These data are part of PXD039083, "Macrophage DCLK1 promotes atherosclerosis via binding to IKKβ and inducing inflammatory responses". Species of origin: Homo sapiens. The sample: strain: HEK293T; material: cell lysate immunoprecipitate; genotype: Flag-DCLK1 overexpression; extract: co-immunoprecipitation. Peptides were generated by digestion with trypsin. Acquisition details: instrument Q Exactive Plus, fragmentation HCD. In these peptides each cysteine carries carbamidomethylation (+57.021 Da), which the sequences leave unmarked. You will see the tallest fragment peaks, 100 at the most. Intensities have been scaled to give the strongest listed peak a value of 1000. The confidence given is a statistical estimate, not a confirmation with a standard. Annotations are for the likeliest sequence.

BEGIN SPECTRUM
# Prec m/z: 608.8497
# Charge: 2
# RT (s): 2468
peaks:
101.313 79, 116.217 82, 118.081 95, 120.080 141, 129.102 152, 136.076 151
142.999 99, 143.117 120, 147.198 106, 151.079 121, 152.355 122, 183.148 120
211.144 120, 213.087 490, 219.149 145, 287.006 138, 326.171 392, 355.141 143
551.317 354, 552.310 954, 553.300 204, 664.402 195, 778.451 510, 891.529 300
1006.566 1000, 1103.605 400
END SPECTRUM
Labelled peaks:
551.317,y4
664.402,y5
778.451,y6
891.529,y7
1006.566,y8
1103.605,y9
552.310,y9^2
211.144,b2
326.171,b3
553.300,b5
129.102,y1-18
183.148,a2
213.087,int PD
136.076,imm. Y
Interpretation: LPDINIYQLK
Conf.: 0.99
Mods: none
Precursor error: -1.2 ppm
Share of listed intensity explained: 79%
Bonds covered: 6 of 9
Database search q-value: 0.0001
Organism: Homo sapiens
Residues whose order the peaks leave open: Y7-K10